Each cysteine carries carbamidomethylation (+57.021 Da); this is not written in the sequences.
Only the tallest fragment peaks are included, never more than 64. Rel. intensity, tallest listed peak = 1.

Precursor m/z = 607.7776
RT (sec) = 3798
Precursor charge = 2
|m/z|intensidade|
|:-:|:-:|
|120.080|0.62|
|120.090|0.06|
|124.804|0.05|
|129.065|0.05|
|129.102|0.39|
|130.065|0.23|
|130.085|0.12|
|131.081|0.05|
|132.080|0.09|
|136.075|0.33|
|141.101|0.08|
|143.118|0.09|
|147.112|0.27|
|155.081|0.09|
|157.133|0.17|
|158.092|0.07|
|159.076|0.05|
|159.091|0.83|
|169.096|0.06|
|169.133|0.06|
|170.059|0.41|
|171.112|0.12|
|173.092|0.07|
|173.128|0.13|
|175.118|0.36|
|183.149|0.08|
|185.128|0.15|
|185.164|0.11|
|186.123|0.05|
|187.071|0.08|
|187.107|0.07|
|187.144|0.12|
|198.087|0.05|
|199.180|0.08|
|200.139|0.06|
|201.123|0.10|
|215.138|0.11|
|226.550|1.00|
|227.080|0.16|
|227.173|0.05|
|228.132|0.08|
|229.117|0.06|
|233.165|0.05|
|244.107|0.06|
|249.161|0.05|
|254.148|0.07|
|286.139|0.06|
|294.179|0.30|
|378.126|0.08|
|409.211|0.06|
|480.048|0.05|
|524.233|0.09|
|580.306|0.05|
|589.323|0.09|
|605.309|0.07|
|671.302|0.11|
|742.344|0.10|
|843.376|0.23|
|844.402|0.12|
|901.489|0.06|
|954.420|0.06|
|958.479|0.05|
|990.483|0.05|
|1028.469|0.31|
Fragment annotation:
120.080,imm. F
129.102,y1-H2O+
130.085,y1-NH3+
147.112,y1+
159.091,imm. W
244.107,b2+
294.179,y2+
378.126,int(FDD)
409.211,y3+
524.233,y4+
671.302,y5+
742.344,y6+
843.376,y7+
954.420,y8-NH3+
1028.469,y9+
Best candidate: WGQTAFDDFK
Probability correct: 0.99
Next best: -
Modifications: none | Chemical formula: C57H75N13O17 | Precursor mass error: +0.2 ppm | Backbone bonds with an ion: 9 of 9 | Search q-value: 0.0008 | Measured neutral mass: 1213.541 Da | Order not fixed by the main ion series: none

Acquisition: Digested with trypsin. Analysis was carried out on Orbitrap Exploris 480.